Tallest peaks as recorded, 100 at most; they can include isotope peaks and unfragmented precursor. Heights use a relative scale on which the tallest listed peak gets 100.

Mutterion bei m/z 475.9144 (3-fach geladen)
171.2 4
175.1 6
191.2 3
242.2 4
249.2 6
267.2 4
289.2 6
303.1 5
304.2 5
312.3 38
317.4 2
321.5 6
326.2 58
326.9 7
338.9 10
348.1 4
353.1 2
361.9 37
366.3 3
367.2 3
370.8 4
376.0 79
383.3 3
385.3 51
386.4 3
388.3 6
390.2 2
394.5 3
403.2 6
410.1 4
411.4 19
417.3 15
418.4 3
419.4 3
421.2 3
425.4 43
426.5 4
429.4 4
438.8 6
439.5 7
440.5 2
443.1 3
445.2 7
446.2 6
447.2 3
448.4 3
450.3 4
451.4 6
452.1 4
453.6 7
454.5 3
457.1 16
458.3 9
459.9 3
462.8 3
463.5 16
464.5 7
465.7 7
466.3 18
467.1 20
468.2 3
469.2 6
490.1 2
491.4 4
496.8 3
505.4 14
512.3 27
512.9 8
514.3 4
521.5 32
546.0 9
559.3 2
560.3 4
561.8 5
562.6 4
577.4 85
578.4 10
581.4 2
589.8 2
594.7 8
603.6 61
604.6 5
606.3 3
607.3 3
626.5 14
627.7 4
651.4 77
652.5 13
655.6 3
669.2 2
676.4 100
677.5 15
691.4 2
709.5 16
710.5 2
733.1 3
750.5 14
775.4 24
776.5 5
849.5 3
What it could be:
1) IRDEHVVC(cam)IER | 0.99
PTMs: carbamidomethylation on C8
Theoretical neutral mass: 1424.7194 Da
Mass error: +1.4 ppm
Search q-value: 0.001
Organism: Saccharomyces cerevisiae
Precursor neutral mass: 1424.721 Da
Residues whose order the peaks leave open: I1-D3, I9-E10
Fragment assignments: 417.3 y3, 577.4 y4, 676.4 y5, 338.9 y5^2, 775.4 y6, 457.1 y7^2, 521.5 y8^2, 385.3 b3, 514.3 b4, 651.4 b5, 326.2 b5^2, 750.5 b6, 376.0 b6^2, 849.5 b7, 425.4 b7^2, 505.4 b8^2, 626.5 b10^2, 512.3 y8-18^2, 242.2 a2, 386.4 b3 13C, 418.4 y3 13C, 578.4 y4 13C, 652.5 b5 13C, 677.5 y5 13C, 776.5 y6 13C

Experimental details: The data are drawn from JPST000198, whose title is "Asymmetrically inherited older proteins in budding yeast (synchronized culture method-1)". The sample was obtained from Saccharomyces cerevisiae. Recorded for this sample: material: daughter cells; treatment: alpha-factor synchronization; time: one cell cycle after G1 release; fraction: fraction 10. The protease here was trypsin. MS/MS acquired on LTQ Orbitrap. Low-resolution MS/MS; allow 0.5 m/z on fragment masses.